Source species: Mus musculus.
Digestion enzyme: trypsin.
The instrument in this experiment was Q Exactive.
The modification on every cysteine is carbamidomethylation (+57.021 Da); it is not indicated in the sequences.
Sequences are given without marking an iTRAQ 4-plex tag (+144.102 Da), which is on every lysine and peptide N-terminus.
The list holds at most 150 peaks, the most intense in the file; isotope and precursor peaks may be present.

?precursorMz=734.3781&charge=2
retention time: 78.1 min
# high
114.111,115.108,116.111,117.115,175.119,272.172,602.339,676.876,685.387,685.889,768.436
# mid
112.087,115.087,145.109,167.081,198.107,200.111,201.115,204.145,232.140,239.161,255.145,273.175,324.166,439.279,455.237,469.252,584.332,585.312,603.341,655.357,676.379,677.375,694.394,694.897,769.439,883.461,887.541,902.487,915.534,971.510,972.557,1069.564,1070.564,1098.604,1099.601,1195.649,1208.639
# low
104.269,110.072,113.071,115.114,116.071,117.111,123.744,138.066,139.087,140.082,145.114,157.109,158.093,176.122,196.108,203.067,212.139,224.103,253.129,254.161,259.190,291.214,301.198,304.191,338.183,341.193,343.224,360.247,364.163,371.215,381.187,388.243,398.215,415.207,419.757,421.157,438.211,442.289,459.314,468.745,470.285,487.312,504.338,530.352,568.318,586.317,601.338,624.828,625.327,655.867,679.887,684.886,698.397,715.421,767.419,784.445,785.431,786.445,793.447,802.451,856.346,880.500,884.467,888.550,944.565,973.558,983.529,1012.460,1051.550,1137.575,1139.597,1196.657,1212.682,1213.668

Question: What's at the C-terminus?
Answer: R (arginine).

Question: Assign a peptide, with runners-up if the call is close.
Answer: RSVDISLGGS[Phospho]PR (confidence 99%)

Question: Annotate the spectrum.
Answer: {"112.087": "Imm-R-NH3", "114.111": "reporter", "115.108": "reporter", "115.114": "reporter", "116.111": "reporter", "117.111": "reporter", "117.115": "reporter", "145.109": "tag ion", "157.109": "y1-H2O", "158.093": "y1-NH3", "175.119": "y1", "176.122": "y1 iso1", "254.161": "y2-H2O", "255.145": "y2-NH3", "272.172": "y2", "273.175": "y2 iso1", "341.193": "y3-H3PO4", "360.247": "a2", "371.215": "b2-NH3", "388.243": "b2", "398.215": "y4-H3PO4", "421.157": "y3-H2O", "455.237": "y5-H3PO4", "459.314": "a3", "470.285": "b3-NH3", "487.312": "b3", "568.318": "y6-H3PO4", "584.332": "b4-H2O", "585.312": "b4-NH3", "586.317": "b4-NH3 iso1", "602.339": "b4", "603.341": "b4 iso1", "655.357": "y7-H3PO4", "685.387": "parent-H3PO4++", "685.889": "parent-H3PO4++ iso1", "698.397": "b5-NH3", "715.421": "b5", "768.436": "y8-H3PO4", "769.439": "y8-H3PO4 iso1", "784.445": "b6-H2O", "785.431": "b6-NH3", "802.451": "b6", "883.461": "y9-H3PO4", "884.467": "y9-H3PO4 iso1", "887.541": "a7", "888.550": "a7 iso1", "915.534": "b7", "944.565": "a8", "972.557": "b8", "973.558": "b8 iso1", "1069.564": "y11-H3PO4", "1070.564": "y11-H3PO4 iso1", "1098.604": "b10-H3PO4", "1099.601": "b10-H3PO4 iso1", "1195.649": "b11-H3PO4", "1196.657": "b11-H3PO4 iso1"}